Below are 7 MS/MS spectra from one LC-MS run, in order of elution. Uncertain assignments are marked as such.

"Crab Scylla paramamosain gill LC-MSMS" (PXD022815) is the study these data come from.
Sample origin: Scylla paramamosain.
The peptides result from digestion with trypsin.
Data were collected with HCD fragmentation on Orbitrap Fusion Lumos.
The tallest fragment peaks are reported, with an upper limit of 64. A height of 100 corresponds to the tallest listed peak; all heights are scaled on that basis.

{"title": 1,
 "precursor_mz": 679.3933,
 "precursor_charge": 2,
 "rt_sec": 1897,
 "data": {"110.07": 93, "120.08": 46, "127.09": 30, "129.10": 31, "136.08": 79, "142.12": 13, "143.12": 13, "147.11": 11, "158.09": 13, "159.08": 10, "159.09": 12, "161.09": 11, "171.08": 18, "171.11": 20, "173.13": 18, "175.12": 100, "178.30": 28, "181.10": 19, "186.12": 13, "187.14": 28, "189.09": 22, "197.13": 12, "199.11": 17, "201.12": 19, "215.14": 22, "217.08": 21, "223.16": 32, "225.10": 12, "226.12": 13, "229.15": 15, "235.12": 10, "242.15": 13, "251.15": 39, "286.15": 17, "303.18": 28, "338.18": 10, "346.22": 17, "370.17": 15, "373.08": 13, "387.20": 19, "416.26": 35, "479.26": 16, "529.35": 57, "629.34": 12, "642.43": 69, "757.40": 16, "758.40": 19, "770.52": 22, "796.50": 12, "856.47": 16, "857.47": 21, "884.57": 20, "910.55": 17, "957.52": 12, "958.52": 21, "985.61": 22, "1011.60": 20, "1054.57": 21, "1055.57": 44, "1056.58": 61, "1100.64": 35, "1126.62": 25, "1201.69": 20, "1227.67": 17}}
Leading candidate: none found

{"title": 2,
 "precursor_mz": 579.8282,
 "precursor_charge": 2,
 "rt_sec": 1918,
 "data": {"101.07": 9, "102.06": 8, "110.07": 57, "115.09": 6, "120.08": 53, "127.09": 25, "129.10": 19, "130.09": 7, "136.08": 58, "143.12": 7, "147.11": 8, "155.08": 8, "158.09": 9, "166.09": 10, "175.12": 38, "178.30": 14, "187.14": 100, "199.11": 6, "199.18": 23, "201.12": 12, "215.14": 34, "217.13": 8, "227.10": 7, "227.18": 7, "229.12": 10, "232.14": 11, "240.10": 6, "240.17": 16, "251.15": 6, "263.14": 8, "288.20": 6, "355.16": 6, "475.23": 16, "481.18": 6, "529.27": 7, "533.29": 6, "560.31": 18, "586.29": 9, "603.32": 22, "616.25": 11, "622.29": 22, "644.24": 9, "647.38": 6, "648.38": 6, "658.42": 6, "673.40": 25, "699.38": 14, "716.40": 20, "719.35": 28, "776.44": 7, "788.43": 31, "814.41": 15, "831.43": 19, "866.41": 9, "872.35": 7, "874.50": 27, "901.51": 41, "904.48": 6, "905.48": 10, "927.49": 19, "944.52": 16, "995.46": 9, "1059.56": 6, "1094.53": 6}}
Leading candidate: TIIDLGEK[Carbamyl]AR (prob. 85%)
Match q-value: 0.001
Species: Scylla paramamosain
Fragment ions: 102.06 imm. E; 158.09 y1-NH3+; 175.12 y1+; 187.14 a2+; 215.14 b2+; 529.27 y4-NH3+; 586.29 y5-NH3+; 603.32 y5+; 699.38 y6-NH3+; 716.40 y6+; 814.41 y7-NH3+; 831.43 y7+; 927.49 y8-NH3+; 944.52 y8+

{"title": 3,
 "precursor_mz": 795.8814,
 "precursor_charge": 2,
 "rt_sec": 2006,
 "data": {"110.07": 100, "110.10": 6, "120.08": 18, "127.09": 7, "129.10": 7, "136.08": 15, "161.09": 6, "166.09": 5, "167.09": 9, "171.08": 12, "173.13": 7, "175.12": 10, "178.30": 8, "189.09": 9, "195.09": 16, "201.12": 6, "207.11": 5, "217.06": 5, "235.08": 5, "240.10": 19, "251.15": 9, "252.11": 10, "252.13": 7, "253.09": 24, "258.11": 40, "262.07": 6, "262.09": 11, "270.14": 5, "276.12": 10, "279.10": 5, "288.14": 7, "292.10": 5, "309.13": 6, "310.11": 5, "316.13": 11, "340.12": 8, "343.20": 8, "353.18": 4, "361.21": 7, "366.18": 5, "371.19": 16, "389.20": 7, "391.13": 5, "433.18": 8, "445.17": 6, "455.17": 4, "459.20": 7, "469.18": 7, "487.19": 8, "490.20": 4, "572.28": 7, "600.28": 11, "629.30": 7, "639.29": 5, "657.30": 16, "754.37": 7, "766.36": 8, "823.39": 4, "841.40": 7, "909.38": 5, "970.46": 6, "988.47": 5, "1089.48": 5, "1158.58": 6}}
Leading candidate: TSSLIHDSFLGHNY (prob. 99%)
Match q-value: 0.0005
Species: Scylla paramamosain
Fragment ions: 110.07 imm. H; 120.08 imm. F; 136.08 imm. Y; 161.09 a2+; 167.09 internal GH-CO; 171.08 b2-H2O+; 173.13 internal SL-CO; 189.09 b2+; 195.09 internal GH; 201.12 internal SL; 251.15 internal IH; 252.11 internal HN; 253.09 internal HD; 258.11 b3-H2O+; 276.12 b3+; 279.10 y2-NH3+; 309.13 internal GHN; 340.12 internal HDS; 361.21 a4+; 366.18 internal IHD; 371.19 b4-H2O+; 389.20 b4+; 433.18 y3+; 487.19 internal HDSF; 490.20 y4+; 754.37 b7+; 823.39 b8-H2O+; 841.40 b8+; 970.46 b9-H2O+; 988.47 b9+; 1089.48 y9+; 1158.58 b11+

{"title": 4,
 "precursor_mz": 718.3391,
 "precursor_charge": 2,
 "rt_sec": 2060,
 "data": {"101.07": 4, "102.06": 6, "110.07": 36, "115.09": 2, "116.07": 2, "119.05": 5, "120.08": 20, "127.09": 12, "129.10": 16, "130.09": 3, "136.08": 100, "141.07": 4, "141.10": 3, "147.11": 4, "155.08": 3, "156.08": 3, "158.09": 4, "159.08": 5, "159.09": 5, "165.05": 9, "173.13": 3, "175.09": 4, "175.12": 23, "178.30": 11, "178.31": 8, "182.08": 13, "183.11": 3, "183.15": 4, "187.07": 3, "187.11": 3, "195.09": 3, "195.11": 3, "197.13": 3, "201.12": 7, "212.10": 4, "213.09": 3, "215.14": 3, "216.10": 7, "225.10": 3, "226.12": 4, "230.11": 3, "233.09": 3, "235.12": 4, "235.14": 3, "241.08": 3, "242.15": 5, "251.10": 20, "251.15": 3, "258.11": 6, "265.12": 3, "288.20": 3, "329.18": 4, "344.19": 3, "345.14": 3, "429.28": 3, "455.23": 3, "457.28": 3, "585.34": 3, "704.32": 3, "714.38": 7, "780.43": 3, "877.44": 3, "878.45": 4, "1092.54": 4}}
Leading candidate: KSQIQEYVDYY (prob. 90%)
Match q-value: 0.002
Species: Scylla paramamosain
Fragment ions: 101.07 imm. Q; 102.06 imm. E; 136.08 imm. Y; 182.08 y1+; 329.18 internal SQI; 344.19 b3+; 345.14 y2+; 429.28 a4+; 457.28 b4+; 585.34 b5+; 714.38 b6+; 877.44 b7+

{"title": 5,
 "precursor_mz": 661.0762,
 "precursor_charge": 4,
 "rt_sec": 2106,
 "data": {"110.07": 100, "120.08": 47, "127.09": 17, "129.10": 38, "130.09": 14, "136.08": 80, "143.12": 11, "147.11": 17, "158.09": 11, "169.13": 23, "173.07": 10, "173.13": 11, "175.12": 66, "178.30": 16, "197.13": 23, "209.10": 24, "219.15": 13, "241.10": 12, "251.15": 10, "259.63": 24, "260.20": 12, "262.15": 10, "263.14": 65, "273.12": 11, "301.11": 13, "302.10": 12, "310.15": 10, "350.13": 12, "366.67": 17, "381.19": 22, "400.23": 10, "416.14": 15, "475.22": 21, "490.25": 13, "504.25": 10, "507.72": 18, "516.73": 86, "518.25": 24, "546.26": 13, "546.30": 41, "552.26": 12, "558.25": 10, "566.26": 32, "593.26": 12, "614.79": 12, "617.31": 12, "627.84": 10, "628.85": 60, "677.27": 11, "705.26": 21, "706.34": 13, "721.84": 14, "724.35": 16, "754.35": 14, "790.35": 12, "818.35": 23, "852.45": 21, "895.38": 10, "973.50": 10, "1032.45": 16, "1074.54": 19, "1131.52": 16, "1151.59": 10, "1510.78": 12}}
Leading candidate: HATAHVN[Deamidated]GQDVPVYDAIKDDAYLK (prob. 95%)
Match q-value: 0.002
Species: Scylla paramamosain
Fragment ions: 110.07 imm. H; 129.10 y1-H2O+; 130.09 y1-NH3+; 136.08 imm. Y; 147.11 y1+; 169.13 internal VP-CO; 197.13 internal VP; 209.10 b2+; 259.63 b5++; 260.20 y2+; 263.14 internal VY; 301.11 internal N[Deamidated]GQ; 302.10 internal DDA; 310.15 b3+; 350.13 internal YDA; 366.67 b7++; 381.19 b4+; 416.14 internal N[Deamidated]GQD; 475.22 internal PVYD; 490.25 a5+; 507.72 b10-H2O++; 516.73 b10++; 518.25 b5+; 546.26 internal PVYDA; 566.26 b11++; 614.79 b12++; 617.31 b6+; 706.34 y6-H2O+; 724.35 y6+; 852.45 y7+; 1032.45 b10+; 1131.52 b11+; 1151.59 y10+; 1510.78 y13+

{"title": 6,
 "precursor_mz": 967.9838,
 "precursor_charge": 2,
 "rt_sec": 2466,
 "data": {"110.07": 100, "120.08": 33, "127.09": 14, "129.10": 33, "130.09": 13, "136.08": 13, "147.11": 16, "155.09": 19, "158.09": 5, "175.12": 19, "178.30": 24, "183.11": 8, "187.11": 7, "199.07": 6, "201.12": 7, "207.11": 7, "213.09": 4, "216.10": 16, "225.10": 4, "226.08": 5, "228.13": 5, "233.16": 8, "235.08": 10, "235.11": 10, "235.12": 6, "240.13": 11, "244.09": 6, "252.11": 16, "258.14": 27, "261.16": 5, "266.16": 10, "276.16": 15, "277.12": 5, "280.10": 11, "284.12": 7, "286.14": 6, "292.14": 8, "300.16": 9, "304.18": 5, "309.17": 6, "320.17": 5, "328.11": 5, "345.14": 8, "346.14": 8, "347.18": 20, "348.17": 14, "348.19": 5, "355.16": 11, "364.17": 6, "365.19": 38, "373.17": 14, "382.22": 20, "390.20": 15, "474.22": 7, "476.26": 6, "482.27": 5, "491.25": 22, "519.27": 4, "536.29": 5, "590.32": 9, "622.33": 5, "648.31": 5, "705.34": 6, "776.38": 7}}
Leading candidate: LNHK[Carbamyl]EFSFIADVTNEK (prob. 90%)
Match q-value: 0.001
Species: Scylla paramamosain
Fragment ions: 110.07 imm. H; 120.08 imm. F; 129.10 y1-H2O+; 130.09 y1-NH3+; 147.11 y1+; 183.11 internal VT-H2O; 201.12 internal VT; 207.11 internal FS-CO; 216.10 internal TN; 226.08 internal NE-H2O; 228.13 b2+; 233.16 internal FI-CO; 235.11 internal FS; 244.09 internal NE; 252.11 internal NH; 258.14 y2-H2O+; 261.16 internal FI; 276.16 y2+; 277.12 internal EF; 286.14 internal ADV; 300.16 internal IAD; 309.17 internal HK[Carbamyl]; 345.14 internal TNE; 347.18 b3-H2O+; 348.17 b3-NH3+; 348.19 internal SFI; 365.19 b3+; 373.17 y3-NH3+; 390.20 y3+; 474.22 y4-NH3+; 491.25 y4+; 519.27 b4-NH3+; 536.29 b4+; 590.32 y5+; 648.31 b5-NH3+; 705.34 y6+; 776.38 y7+

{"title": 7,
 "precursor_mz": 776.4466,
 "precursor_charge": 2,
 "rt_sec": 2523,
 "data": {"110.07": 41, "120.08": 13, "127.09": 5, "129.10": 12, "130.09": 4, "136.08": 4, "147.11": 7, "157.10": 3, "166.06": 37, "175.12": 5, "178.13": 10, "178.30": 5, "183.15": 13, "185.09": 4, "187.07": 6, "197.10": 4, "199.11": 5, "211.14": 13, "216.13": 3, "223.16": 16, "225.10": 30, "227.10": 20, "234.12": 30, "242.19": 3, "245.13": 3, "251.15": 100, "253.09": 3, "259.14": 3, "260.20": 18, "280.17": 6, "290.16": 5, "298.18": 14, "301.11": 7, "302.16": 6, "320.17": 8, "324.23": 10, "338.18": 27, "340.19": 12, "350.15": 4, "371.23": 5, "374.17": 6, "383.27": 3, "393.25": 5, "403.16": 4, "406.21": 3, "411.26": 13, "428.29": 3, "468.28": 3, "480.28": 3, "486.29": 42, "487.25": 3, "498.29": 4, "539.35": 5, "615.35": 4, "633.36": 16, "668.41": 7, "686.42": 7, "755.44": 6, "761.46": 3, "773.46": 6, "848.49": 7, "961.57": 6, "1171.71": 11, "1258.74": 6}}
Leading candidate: unidentified